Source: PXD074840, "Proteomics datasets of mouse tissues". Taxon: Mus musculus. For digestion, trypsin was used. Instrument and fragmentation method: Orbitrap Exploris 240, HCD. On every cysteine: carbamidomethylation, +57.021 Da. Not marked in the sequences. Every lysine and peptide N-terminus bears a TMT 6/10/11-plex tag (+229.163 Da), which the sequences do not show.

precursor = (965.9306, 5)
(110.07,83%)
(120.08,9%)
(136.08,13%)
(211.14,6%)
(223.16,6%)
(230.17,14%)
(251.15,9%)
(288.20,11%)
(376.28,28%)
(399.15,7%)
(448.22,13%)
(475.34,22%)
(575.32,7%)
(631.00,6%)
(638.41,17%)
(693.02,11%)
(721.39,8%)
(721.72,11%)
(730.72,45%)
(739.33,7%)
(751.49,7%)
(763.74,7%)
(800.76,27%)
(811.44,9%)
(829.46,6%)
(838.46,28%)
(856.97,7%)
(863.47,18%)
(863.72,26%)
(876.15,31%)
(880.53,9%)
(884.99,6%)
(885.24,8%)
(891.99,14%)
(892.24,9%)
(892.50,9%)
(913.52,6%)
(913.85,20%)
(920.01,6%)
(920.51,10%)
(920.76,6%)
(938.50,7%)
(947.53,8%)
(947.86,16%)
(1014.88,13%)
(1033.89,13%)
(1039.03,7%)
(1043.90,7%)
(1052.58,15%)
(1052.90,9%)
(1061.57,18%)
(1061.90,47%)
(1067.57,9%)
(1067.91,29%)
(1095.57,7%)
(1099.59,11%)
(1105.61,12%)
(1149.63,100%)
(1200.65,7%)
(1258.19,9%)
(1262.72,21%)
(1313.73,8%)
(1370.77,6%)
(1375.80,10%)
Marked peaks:
- imm H, 110.07
- imm F, 120.08
- imm Y, 136.08
- int(LP), 211.14
- int(IH-CO), 223.16
- cleaved tag, 230.17
- int(IH), 251.15
- y1, 376.28
- int(PGDE), 399.15
- b5²⁺, 448.22
- y2, 475.34
- y8²⁺, 575.32
- b12³⁺, 631.00
- y3, 638.41
- b13³⁺, 693.02
- b14³⁺, 730.72
- b4, 739.33
- y4, 751.49
- b16³⁺, 800.76
- b17³⁺, 838.46
- b18³⁺, 876.15
- y5, 880.53
- b19³⁺, 913.85
- b20³⁺, 947.53
- b20³⁺ iso1, 947.86
- b22³⁺, 1014.88
- b23³⁺, 1033.89
- b13²⁺, 1039.03
- y7, 1052.58
- b24³⁺, 1067.57
- b24³⁺ iso1, 1067.91
- b14²⁺, 1095.57
- y8, 1149.63
- b16²⁺, 1200.65
- y9, 1262.72
- b18²⁺, 1313.73
- y10, 1375.80
Leading candidate: FCSDRPSEVPEKWLPIILLTSDGTIHLLPGDELYVK - 0.99
Modified residues: only the fixed ones
Chemical formula: C214[13C]12H357N48[15N]3O62S
Precursor mass error: -4.5 ppm
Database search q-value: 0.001
Organism: Mus musculus